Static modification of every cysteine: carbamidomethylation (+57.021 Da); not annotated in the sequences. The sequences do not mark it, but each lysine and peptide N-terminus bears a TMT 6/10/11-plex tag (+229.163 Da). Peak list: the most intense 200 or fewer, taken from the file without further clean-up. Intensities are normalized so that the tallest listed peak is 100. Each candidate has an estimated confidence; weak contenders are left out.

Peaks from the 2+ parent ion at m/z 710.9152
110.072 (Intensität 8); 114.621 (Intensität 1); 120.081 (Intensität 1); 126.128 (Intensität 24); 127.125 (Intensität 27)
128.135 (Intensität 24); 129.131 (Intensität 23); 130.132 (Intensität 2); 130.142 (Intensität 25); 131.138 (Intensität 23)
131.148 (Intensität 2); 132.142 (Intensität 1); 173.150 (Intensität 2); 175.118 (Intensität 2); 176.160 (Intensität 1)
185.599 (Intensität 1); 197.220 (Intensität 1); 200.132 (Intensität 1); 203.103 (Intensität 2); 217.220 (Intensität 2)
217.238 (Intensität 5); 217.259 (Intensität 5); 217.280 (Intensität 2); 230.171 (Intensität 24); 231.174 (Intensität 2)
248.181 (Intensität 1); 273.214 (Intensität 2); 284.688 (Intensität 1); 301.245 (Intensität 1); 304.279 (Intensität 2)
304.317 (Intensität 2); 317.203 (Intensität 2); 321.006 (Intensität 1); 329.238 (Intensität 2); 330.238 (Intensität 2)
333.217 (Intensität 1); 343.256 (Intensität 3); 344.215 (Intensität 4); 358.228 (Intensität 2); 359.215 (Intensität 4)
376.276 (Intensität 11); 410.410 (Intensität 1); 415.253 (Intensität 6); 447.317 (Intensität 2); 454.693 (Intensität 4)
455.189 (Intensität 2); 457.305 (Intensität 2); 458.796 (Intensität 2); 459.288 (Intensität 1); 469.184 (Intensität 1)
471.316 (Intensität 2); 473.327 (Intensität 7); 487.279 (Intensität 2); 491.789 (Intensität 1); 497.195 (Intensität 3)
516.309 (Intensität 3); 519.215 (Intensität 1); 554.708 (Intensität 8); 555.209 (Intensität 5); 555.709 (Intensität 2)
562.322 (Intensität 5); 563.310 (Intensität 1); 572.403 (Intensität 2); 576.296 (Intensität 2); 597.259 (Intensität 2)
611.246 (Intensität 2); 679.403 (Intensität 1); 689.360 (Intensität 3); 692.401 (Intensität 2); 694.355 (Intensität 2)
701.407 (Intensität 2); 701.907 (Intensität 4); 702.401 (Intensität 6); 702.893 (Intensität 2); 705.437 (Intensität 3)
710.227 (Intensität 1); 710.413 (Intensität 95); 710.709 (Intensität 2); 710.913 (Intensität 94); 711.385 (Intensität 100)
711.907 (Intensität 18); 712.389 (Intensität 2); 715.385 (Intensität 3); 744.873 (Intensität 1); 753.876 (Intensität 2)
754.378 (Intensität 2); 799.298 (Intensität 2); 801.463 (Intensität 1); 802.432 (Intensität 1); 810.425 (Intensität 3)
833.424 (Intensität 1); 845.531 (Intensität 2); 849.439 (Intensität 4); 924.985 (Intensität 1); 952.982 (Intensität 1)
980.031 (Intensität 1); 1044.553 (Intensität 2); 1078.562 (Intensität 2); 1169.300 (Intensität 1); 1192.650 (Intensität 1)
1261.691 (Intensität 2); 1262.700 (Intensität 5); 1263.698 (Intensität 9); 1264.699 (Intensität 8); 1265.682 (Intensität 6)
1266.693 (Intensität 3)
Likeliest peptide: INYGGDVPK (almost certain)
Modified residues: only the fixed ones
Chemical formula: C59[13C]8H107N13[15N]2O18
Theoretical neutral mass: 1419.8128 Da
Matched intensity: 44%
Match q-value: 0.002
Residues whose order the peaks leave open: none
What each peak is: 126.13 (tag reporter), 127.13 (tag reporter), 128.14 (tag reporter), 129.13 (tag reporter), 130.13 (tag reporter), 130.14 (tag reporter), 131.14 (tag reporter), 131.15 (tag reporter), 132.14 (tag reporter isotope), 230.17 (cleaved tag), 231.17 (cleaved tag isotope), 343.26 (b1), 344.22 (y4++), 376.28 (y1), 457.31 (b2), 473.33 (y2), 572.40 (y3), 701.91 (prec-H2O++), 702.40 (prec-NH3++), 710.91 (prec++), 801.46 (y6), 849.44 (b6), 1078.56 (y8)

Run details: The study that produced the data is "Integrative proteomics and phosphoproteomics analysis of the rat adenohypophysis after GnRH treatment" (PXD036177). Sample: Rattus norvegicus. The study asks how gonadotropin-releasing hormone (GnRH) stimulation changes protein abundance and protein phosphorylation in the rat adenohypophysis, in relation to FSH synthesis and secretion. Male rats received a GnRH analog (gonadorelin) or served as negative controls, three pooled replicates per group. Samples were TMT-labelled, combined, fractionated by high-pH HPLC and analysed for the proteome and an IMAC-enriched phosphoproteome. Sample conditions: material: adenohypophysis; multiplexed conditions: negative control and GnRH (gonadorelin) treated. Enzyme used for proteolysis: trypsin. The mass spectrometer used was Q Exactive HF, with HCD as the fragmentation method.